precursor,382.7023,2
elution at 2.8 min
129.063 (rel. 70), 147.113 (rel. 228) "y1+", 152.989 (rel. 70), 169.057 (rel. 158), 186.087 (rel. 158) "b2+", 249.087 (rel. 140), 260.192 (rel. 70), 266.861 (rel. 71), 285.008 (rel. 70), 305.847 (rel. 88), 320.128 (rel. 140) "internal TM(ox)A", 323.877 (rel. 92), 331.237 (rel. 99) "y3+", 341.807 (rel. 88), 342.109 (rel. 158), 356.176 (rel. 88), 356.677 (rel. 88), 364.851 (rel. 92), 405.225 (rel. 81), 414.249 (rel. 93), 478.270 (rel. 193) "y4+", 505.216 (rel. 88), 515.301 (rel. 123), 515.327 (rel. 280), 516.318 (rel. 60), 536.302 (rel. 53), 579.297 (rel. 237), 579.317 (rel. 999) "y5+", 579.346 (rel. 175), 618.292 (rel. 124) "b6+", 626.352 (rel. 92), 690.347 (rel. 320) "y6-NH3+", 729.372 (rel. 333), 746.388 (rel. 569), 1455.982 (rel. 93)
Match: GQTM(ox)AIK - confident, 99%
Mods: oxidation on M4; Chemical formula: C31H57N9O11S; Monoisotopic mass: 763.3898 Da; Error: +0.3 ppm; Explained intensity: 38%; Measured neutral mass: 763.390 Da; Residues whose order the peaks leave open: G1-Q2, A5-I6

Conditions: The material is from Pseudomonas syringae. Proteolysis was carried out with trypsin. For these measurements the instrument was TripleTOF 5600.